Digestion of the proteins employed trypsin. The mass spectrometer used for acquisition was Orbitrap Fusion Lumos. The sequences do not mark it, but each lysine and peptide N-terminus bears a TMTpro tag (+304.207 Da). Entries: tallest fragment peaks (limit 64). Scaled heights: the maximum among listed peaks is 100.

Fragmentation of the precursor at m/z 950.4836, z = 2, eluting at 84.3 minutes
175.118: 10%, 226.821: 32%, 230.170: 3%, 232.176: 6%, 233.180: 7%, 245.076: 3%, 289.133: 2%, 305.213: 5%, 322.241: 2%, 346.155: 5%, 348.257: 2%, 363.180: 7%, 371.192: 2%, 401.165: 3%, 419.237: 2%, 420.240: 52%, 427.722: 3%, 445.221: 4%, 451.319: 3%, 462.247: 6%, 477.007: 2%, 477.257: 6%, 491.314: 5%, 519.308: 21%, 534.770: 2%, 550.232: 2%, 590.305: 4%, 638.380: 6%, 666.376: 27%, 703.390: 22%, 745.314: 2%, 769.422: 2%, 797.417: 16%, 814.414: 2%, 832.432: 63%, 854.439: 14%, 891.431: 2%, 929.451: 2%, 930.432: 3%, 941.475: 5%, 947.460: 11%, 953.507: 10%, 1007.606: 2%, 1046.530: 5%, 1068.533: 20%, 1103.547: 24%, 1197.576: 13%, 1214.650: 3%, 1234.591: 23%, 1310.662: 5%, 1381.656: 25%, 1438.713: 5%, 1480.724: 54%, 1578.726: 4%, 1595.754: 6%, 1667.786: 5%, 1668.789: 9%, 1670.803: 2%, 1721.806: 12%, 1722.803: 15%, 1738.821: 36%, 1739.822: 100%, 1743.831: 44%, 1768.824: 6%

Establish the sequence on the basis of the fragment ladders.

Precursor m/z 950.4836 at 2+ works out to 1898.953 Da neutral mass.

The y ladder begins at 19.018 (water plus a proton) and is read from the C-terminus:
y1 175.118: +156.100 = R
y3 363.180: +188.062 = tentatively G + M, or S + T, order unknown
y4 462.247: +99.067 = V
y5 590.305: +128.058 = Q
y6 703.390: +113.085 = L/I
y7 832.432: +129.042 = E
y8 947.460: +115.028 = D
y9 1046.530: +99.070 = V
y10 1103.547: +57.017 = G
y11 1234.591: +131.044 = M
y12 1381.656: +147.065 = F
y13 1480.724: +99.068 = V
Delta mass, final y ion to intact peptide (MH+): 419.24 = D with the terminal +304.21

The b-ion series, read from the N-terminus, with a start of 1.007 (one proton):
b1 420.240: +419.233 = D with the terminal +304.21
b2 519.308: +99.068 = V
b3 666.376: +147.068 = F
b4 797.417: +131.041 = M
b5 854.439: +57.022 = G
b6 953.507: +99.068 = V
b7 1068.533: +115.026 = D
b8 1197.576: +129.043 = E
b9 1310.662: +113.086 = L/I
b10 1438.713: +128.051 = Q

That gives DVFMGVDELQV[188.062 Da]R; these steps do not settle the rest. I and L are not distinguished.

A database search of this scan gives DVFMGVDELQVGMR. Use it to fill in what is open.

188.062 Da is GM, whose residues add up to 188.062.
Calculated mass 1898.955 Da; observed 1898.953 Da.

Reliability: 99%
Ion assignments:
y7	832.432
y13	1480.724
b1	420.240
b3	666.376
y12	1381.656
y10	1103.547
y11	1234.591
y6	703.390
b2	519.308
b7	1068.533
b4	797.417
b5	854.439
b8	1197.576
y8	947.460
y1	175.118
b6	953.507
y3	363.180
a3	638.380
y4	462.247
y3-NH3	346.155
a2	491.314
b10	1438.713
cleaved tag	305.213
y9	1046.530
b9	1310.662
p-H2O++	941.475
y4-NH3	445.221
y5	590.305
y8-NH3	930.432
internal DE	245.076
internal GVDE	401.165
a4	769.422
y7-H2O	814.414
y8-H2O	929.451
y2-NH3	289.133
internal ELQ	371.192